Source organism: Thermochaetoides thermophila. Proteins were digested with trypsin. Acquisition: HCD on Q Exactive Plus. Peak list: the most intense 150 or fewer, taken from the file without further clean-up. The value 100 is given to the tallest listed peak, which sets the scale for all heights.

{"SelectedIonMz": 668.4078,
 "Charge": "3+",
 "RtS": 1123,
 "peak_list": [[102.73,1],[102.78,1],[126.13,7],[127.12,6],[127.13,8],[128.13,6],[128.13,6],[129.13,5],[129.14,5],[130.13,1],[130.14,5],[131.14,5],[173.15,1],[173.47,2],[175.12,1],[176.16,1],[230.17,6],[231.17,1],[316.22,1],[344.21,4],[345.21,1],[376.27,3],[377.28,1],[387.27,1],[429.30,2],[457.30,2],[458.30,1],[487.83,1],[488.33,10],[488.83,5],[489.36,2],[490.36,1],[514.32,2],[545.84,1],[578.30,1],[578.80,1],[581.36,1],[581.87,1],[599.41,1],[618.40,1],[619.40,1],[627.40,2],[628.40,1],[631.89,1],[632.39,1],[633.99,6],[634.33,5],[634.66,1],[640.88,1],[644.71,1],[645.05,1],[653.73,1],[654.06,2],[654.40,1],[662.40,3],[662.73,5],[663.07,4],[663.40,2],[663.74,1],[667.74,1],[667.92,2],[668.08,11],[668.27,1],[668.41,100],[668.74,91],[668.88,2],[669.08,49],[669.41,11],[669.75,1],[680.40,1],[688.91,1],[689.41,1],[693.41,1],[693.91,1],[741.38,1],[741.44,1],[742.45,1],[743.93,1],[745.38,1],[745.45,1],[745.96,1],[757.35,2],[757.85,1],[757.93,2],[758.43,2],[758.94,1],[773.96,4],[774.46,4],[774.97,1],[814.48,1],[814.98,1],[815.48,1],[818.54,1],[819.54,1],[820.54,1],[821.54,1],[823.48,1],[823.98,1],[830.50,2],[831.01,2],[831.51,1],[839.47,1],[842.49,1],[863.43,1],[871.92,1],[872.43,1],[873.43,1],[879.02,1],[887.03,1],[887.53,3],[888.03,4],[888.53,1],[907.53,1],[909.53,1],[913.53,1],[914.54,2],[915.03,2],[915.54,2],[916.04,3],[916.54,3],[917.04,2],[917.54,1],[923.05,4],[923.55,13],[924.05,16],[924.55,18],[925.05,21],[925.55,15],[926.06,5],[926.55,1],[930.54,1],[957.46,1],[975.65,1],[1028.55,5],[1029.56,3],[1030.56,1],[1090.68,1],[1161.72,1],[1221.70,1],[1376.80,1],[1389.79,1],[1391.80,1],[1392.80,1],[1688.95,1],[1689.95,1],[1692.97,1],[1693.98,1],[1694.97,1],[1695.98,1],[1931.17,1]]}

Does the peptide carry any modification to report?
Yes, a TMT 6/10/11-plex tag on the N-terminus, a TMT 6/10/11-plex tag on K9 and a TMT 6/10/11-plex tag on K12.

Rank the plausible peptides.
(tmt)-NIGLNTADK(tmt)EIK(tmt), 0.99

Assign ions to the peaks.
126.13 = reporter | 127.12 = reporter | 127.13 = reporter | 128.13 = reporter | 128.13 = reporter | 129.13 = reporter | 129.14 = reporter | 130.13 = reporter | 130.14 = reporter | 131.14 = reporter | 230.17 = tag ion | 231.17 = tag ion 13C | 316.22 = a1 | 344.21 = b1 | 345.21 = b1 13C | 376.27 = y1 | 377.28 = y1 13C | 429.30 = a2 | 457.30 = b2 | 458.30 = b2 13C | 488.33 = y4 2+ | 488.83 = y4 2+ 13C | 489.36 = y2 | 490.36 = y2 13C | 514.32 = b3 | 545.84 = y5 2+ | 581.36 = y6 2+ | 581.87 = y6 2+ 13C | 599.41 = a4 | 618.40 = y3 | 619.40 = y3 13C | 627.40 = b4 | 628.40 = b4 13C | 631.89 = y7 2+ | 632.39 = y7 2+ 13C | 662.40 = parent-H2O 3+ | 662.73 = parent-NH3 3+ | 663.07 = parent-NH3 3+ 13C | 663.40 = parent-NH3 3+ 13C2 | 663.74 = parent-NH3 3+ 13C3 | 668.41 = parent 3+ | 668.74 = parent 3+ 13C | 669.08 = parent 3+ 13C2 | 669.41 = parent 3+ 13C3 | 680.40 = y8-NH3 2+ | 688.91 = y8 2+ | 689.41 = y8 2+ 13C | 693.41 = b9 2+ | 693.91 = b9 2+ 13C | 741.44 = b5 | 742.45 = b5 13C | 745.45 = y9 2+ | 745.96 = y9 2+ 13C | 757.93 = b10 2+ | 758.43 = b10 2+ 13C | 758.94 = b10 2+ 13C2 | 773.96 = y10 2+ | 774.46 = y10 2+ 13C | 774.97 = y10 2+ 13C2 | 814.48 = b11 2+ | 814.98 = b11 2+ 13C | 815.48 = b11 2+ 13C2 | 830.50 = y11 2+ | 831.01 = y11 2+ 13C | 831.51 = y11 2+ 13C2 | 842.49 = b6 | 913.53 = b7 | 975.65 = y4 | 1028.55 = b8 | 1029.56 = b8 13C | 1030.56 = b8 13C2 | 1090.68 = y5 | 1161.72 = y6 | 1376.80 = y8

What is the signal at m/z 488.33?
The ion at m/z 488.33 is y4 2+, corresponding to the last 4 residues (KEIK), charge 2+.

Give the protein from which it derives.
RNA recognition motif-containing protein (CTHT_0044440, G0S940, Chaetomium thermophilum), residues 9 to 20.